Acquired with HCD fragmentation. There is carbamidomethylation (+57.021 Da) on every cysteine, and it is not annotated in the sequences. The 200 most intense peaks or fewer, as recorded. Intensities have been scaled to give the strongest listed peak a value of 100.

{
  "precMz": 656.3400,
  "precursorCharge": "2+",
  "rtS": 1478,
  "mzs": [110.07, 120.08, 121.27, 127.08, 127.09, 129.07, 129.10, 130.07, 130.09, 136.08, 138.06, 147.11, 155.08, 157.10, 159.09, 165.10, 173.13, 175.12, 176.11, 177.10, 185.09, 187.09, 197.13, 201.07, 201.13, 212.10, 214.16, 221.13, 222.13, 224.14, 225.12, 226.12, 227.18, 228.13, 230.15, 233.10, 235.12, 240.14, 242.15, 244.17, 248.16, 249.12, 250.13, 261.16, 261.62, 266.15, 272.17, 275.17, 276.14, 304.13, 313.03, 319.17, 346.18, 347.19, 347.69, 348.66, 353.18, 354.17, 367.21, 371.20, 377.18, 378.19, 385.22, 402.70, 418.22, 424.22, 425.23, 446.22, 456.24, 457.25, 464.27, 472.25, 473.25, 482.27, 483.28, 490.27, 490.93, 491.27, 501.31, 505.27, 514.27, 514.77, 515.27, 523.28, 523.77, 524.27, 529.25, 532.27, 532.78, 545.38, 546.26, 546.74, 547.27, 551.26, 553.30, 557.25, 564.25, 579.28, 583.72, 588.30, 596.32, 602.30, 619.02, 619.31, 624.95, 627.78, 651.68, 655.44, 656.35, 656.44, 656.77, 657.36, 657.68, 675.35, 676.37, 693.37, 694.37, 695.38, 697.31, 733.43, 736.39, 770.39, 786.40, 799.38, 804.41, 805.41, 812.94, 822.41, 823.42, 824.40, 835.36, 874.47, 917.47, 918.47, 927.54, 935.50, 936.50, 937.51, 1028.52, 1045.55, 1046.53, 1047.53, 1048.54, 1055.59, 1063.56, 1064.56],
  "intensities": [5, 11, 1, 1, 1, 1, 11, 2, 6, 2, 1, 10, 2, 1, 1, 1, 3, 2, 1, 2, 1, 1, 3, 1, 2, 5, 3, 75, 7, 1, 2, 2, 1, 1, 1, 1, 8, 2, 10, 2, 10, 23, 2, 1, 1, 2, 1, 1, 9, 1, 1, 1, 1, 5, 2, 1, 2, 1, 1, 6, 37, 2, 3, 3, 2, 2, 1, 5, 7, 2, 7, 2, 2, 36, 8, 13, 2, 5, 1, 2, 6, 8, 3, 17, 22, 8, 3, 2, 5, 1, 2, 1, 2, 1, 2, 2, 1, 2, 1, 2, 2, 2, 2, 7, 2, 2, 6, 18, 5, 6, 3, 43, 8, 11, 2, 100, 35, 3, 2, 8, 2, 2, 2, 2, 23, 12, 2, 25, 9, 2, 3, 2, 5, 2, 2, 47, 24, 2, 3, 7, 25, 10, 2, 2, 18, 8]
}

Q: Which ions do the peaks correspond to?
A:
- y1, 147.11
- y2, 248.16
- y3, 385.22
- y4, 482.27
- y5, 596.32
- y6, 693.37
- y6(2+), 347.19
- y7, 822.41
- y8, 935.50
- y9, 1063.56
- b2, 249.12
- b3, 377.18
- b4, 490.27
- b5, 619.31
- y1-H2O, 129.10
- y1-NH3, 130.09
- y2-H2O, 230.15
- y3-H2O, 367.21
- y4-H2O, 464.27
- y6-H2O, 675.35
- y7-H2O, 804.41
- y7-H2O(2+), 402.70
- y9-H2O, 1045.55
- y9-NH3, 1046.53
- y9-H2O(2+), 523.28
- y9-NH3(2+), 523.77
- b4-H2O, 472.25
- b4-NH3, 473.25
- a2, 221.13
- int. PN, 212.10
- int. QL-CO, 214.16
- int. PH, 235.12
- int. QL, 242.15
- int. FQ, 276.14
- int. QLE-H2O, 353.18
- int. QLE, 371.20
- int. PNPH, 446.22
- int. PNPHT, 547.27
- H immonium, 110.07
- F immonium, 120.08
- a2+i, 222.13
- b2+i, 250.13
- y6(2+)+i, 347.69
- b3+i, 378.19
- y4+i, 483.28
- b4+i, 491.27
- y9-NH3(2+)+i, 524.27
- y6+i, 694.37
- y6+2i, 695.38
- y7-H2O+i, 805.41
- y7+i, 823.42
- y8+i, 936.50
- y8+2i, 937.51
- y9-NH3+i, 1047.53
- y9-NH3+2i, 1048.54
- y9+i, 1064.56

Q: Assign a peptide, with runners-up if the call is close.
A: TFQLEPNPHTK 0.99

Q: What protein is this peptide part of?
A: Receptor tyrosine-protein kinase erbB-3 (ERBB3, P21860), residues 269 to 279.

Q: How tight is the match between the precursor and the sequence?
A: The mass error is +2.7 ppm, as the calculated m/z is 656.3382.

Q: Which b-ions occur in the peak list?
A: b2, b3, b4 and b5.